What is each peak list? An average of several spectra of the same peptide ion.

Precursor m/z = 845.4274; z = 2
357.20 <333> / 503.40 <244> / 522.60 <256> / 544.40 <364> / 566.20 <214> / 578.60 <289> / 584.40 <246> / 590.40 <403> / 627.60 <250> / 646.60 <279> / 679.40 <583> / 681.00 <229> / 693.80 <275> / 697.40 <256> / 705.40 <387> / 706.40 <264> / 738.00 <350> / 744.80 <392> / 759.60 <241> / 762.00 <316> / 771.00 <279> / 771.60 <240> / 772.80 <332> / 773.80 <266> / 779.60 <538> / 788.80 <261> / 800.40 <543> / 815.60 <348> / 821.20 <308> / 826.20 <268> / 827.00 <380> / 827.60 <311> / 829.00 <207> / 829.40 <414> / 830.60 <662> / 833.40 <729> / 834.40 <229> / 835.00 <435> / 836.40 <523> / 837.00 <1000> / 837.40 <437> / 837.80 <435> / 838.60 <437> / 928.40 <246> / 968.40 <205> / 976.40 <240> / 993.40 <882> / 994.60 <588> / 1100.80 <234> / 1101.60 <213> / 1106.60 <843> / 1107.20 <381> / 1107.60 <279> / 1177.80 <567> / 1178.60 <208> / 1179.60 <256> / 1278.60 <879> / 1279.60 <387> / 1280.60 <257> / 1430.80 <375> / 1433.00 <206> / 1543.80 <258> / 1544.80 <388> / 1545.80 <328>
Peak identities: 503.40 -> y4+, 590.40 -> y5+, 705.40 -> y6+, 833.40 -> y7+, 993.40 -> y8+, 1106.60 -> y9+, 1177.80 -> y10+, 1278.60 -> y11+, 788.80 -> y15++, 584.40 -> b7+, 697.40 -> b8+, 1100.80 -> b11+, 1430.80 -> b14+, 1543.80 -> b15+, 976.40 -> y8-NH3+, 566.20 -> b7-H2O+, 836.40 -> precursor-H2O++, 834.40 -> y7+ isotope, 994.60 -> y8+ isotope, 1279.60 -> y11+ isotope
Matches:
1) LGAAVTAIC[Carbamidomethyl]QDSENIK: near certain, 99%
Formula: C70H120N20O26S | Theoretical neutral mass: 1688.8403 Da | Bond coverage: 11 of 15 | Stretches of unproven order: G2-V5, E13-N14

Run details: This one is from Danio rerio. Ions fragmented via CID. Expect fragment mass errors of up to 0.5 m/z.